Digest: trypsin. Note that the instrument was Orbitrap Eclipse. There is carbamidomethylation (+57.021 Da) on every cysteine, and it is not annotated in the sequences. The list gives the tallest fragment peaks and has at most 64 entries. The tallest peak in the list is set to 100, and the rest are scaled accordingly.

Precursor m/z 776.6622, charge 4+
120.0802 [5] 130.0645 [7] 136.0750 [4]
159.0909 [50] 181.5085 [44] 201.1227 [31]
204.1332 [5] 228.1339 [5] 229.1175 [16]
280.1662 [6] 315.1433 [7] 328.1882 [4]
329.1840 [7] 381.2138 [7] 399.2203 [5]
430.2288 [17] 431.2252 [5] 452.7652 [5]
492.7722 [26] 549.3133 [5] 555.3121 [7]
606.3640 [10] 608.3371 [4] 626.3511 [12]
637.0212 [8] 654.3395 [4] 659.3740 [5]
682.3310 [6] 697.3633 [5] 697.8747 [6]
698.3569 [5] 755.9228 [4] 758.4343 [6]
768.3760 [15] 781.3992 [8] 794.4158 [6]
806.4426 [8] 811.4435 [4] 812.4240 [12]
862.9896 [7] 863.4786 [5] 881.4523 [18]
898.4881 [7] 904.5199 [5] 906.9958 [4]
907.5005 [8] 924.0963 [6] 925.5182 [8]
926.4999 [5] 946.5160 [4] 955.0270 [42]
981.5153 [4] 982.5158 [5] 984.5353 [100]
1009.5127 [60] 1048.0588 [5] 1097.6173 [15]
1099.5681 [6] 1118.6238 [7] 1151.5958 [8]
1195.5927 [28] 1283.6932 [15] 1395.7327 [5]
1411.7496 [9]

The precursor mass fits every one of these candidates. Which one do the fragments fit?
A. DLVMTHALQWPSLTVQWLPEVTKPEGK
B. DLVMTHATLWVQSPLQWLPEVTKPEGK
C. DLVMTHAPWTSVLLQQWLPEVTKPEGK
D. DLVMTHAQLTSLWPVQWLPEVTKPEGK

DLVMTHALQWPSLTVQWLPEVTKPEGK, labeled A. A count of matched b and y ions gives 22 for A, 17 for B, 13 for C and 16 for D.

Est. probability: 0.99
Labelled peaks:
159.0909	Imm-W
201.1227	a2
204.1332	y2
228.1339	internal-VQ
229.1175	b2
315.1433	internal-QW
328.1882	b3
329.1840	internal-TVQ
399.2203	internal-PSLT
430.2288	y4
492.7722	y9(2+)
549.3133	y10(2+)
555.3121	internal-PEVTK
626.3511	internal-PSLTVQ
637.0212	y17(3+)
659.3740	y6
697.8747	y12-NH3(2+)
755.9228	y13(2+)
758.4343	y7
768.3760	b7
806.4426	y14(2+)
862.9896	y15(2+)
881.4523	b8
946.5160	y17-NH3(2+)
955.0270	y17(2+)
981.5153	a9
982.5158	a9 13C
984.5353	y9
1009.5127	b9
1048.0588	y18(2+)
1097.6173	y10
1195.5927	b10
1283.6932	y11
1411.7496	y12